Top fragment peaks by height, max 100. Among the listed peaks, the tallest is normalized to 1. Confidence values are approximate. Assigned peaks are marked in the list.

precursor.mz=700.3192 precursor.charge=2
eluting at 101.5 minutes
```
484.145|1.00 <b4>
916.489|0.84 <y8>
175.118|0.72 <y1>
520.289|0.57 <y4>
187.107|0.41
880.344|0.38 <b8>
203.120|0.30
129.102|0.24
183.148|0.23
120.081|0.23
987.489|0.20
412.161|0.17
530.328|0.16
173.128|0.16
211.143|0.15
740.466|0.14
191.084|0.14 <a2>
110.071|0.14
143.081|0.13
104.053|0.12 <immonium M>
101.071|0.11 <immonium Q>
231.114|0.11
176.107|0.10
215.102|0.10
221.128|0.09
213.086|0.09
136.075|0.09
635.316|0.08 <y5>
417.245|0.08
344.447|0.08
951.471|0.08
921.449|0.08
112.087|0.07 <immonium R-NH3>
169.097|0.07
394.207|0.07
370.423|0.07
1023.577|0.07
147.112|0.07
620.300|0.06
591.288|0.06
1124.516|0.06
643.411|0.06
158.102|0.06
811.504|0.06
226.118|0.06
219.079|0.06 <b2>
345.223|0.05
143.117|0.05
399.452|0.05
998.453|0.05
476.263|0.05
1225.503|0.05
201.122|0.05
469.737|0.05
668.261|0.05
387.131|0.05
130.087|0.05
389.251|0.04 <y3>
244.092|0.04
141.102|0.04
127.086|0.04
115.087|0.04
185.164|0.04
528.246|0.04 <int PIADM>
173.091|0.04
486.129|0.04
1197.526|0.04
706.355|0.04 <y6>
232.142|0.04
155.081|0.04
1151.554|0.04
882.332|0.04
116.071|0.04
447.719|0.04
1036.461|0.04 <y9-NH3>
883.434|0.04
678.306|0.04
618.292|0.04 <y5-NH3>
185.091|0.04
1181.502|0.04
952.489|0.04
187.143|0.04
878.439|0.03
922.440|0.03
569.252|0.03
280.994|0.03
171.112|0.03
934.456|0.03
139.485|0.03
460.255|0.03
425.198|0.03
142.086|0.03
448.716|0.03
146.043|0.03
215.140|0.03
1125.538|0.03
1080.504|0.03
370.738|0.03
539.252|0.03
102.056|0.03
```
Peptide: SMQDPIADMLTR plus a sodium ion in place of a proton (+21.982 Da), site not determined
Conf.: fairly confident, 90%
Could also be: -
Source protein: Small ribosomal subunit protein uS8 (rpsH, P0A7W9); Position in protein: 2-13

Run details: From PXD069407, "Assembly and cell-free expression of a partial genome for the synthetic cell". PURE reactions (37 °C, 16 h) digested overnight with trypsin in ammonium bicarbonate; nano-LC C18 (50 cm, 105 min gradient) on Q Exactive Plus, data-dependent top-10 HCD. Sample conditions: material: cell-free expression reaction (PURE system); time: 16 h at 37 °C; extract: tryptic digest. The enzyme used for digestion was trypsin.